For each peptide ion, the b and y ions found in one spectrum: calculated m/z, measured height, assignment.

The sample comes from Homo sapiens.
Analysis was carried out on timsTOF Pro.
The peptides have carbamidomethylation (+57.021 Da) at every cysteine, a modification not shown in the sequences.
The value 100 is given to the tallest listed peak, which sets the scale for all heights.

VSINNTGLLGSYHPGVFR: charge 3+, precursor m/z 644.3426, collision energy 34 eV
414.235|27(b4) 478.277|44(y4) 510.257|44(y9^2) 566.799|62(y10^2) 575.330|55(y5) 623.341|44(y11^2) 651.851|48(y12^2) 702.375|39(y13^2) 712.389|24(y6) 755.886|23(b15^2)
759.397|32(y14^2) 816.418|49(y15^2) 875.452|35(y7) 916.476|56(y17^2) 962.484|41(y8) 1019.506|100(y9) 1132.590|35(y10) 1245.674|5(y11) 1302.695|10(y12)

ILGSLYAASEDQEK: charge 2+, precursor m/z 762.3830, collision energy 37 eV
227.175|59(b2) 276.155|39(y2) 284.197|46(b3) 371.229|32(b4) 404.214|73(y3) 484.313|100(b5) 519.241|39(y4) 647.376|58(b6) 648.284|44(y5) 718.413|37(b7)
735.316|82(y6) 789.451|45(b8) 806.353|63(y7) 877.390|55(y8) 1040.453|81(y9) 1153.537|39(y10) 1240.569|43(y11) 1297.591|47(y12)

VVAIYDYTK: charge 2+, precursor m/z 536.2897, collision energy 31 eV
248.160|70(y2) 411.224|30(y3) 526.251|48(y4) 661.356|45(b6) 689.314|88(y5) 802.398|58(y6) 873.435|100(y7) 972.504|41(y8)